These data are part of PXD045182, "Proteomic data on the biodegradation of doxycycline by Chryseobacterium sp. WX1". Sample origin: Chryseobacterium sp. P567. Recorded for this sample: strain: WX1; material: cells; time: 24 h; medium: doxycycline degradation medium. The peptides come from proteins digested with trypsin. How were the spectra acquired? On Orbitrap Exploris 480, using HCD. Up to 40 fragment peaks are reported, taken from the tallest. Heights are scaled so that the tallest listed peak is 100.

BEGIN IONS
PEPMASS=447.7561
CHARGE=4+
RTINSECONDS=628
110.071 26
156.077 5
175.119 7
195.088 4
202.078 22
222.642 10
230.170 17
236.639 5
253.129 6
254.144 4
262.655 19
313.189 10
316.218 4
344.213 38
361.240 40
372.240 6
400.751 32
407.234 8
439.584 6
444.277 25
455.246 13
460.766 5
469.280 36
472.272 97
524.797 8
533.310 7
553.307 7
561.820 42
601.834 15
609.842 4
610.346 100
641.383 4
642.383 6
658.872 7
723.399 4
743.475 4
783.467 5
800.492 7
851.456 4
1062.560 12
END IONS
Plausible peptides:
- (+229.16)-NQPPGQHGPNK(+229.16)R	firm, 99%
PTMs: a TMT 6/10/11-plex tag on the N-terminus and a TMT 6/10/11-plex tag on K11 | Chemical formula: C71[13C]8H128N24[15N]2O21 | Calculated monoisotopic mass: 1786.9956 Da | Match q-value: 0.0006 | Neutral mass: 1786.995 Da
Assigned peaks: imm. H at 110.07, y1 at 175.12, int. HG at 195.09, cleaved tag at 230.17, y6+++ at 313.19, a1 at 316.22, b1 at 344.21, y4++ at 372.24, y5++ at 400.75, y9+++ at 407.23, y10+++ at 439.58, a2 at 444.28, b2-NH3 at 455.25, y6-NH3++ at 460.77, y6++ at 469.28, b2 at 472.27, y7-NH3++ at 524.80, y7++ at 533.31, y8-NH3++ at 553.31, y8++ at 561.82, y9-NH3++ at 601.83, y9++ at 610.35, y10++ at 658.87, b5 at 723.40, y4 at 743.48, y5-NH3 at 783.47, y5 at 800.49, b6 at 851.46